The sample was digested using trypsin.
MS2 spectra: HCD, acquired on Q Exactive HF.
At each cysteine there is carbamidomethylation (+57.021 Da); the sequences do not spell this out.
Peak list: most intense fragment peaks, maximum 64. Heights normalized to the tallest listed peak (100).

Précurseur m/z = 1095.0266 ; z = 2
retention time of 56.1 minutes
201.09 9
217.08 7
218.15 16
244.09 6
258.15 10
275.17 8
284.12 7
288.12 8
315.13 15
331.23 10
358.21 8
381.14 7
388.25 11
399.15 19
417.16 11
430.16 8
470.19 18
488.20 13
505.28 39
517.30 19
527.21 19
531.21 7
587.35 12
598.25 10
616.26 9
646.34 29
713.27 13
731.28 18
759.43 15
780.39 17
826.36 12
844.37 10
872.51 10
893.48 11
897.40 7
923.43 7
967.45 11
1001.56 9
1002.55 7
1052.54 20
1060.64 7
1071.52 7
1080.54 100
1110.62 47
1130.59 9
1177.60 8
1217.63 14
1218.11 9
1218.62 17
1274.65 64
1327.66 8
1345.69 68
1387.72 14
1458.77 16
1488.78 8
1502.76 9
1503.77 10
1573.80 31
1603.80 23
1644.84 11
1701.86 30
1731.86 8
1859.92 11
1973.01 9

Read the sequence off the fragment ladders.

Precursor m/z 1095.0266, charge 2+, neutral mass 2188.039 Da.

Here is the y series, read from the C-terminus and starting from water plus a proton (19.018):
y2 275.17: +256.15 = perhaps K + Q (order unknown)
y3 388.25: +113.08 = L/I
y4 517.30: +129.05 = E
y5 646.34: +129.04 = E
y6 759.43: +113.09 = L/I
y7 872.51: +113.08 = L/I
y8 1001.56: +129.05 = E
y9 1130.59: +129.03 = E
y10 1217.63: +87.04 = S
y11 1274.65: +57.02 = G
y12 1345.69: +71.04 = A
y13 1458.77: +113.08 = L/I
y14 1573.80: +115.03 = D
y15 1644.84: +71.04 = A
y16 1701.86: +57.02 = G
From the end of the y ladder to the whole peptide (MH+): 487.19 = residues not identified by this step

Take a proton (1.007) as the start and read the b series from the N-terminus:
b2 201.09: +200.08 = perhaps A + E (order unknown)
b4 417.16: +216.07 = perhaps D + T, or E + S (order unknown)
b5 488.20: +71.04 = A
b ion 616.26: +128.06 = perhaps Q, or A + G (order unknown)
b ion 731.28: +115.02 = D
b ion 844.37: +113.09 = L/I

Sequence with mass gaps: {200.08}{216.07}AGADLAGSEELLEEL{256.15}. Leu and Ile weigh the same, so both are written L.

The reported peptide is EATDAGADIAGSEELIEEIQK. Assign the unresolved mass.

EA accounts for the 200.08 gap (calc. 200.080).
TD accounts for the 216.07 gap (calc. 216.075).
QK accounts for the 256.15 gap (calc. 256.154).
Peptide mass: 2188.038 Da (calculated).

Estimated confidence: very strong, 99%
Labelled peaks: 201.09 b2, 217.08 int(TD), 244.09 int(DAG), 258.15 y2-NH3, 275.17 y2, 284.12 b3-H2O, 288.12 int(ATD), 315.13 int(DAGA), 388.25 y3, 399.15 b4-H2O, 417.16 b4, 470.19 b5-H2O, 488.20 b5, 517.30 y4, 527.21 b6-H2O, 598.25 b7-H2O, 616.26 b7, 646.34 y5, 713.27 b8-H2O, 731.28 b8, 759.43 y6, 826.36 b9-H2O, 844.37 b9, 872.51 y7, 897.40 b10-H2O, 1001.56 y8, 1130.59 y9, 1217.63 y10, 1218.62 y10 isotope, 1274.65 y11, 1345.69 y12, 1458.77 y13, 1573.80 y14, 1644.84 y15, 1701.86 y16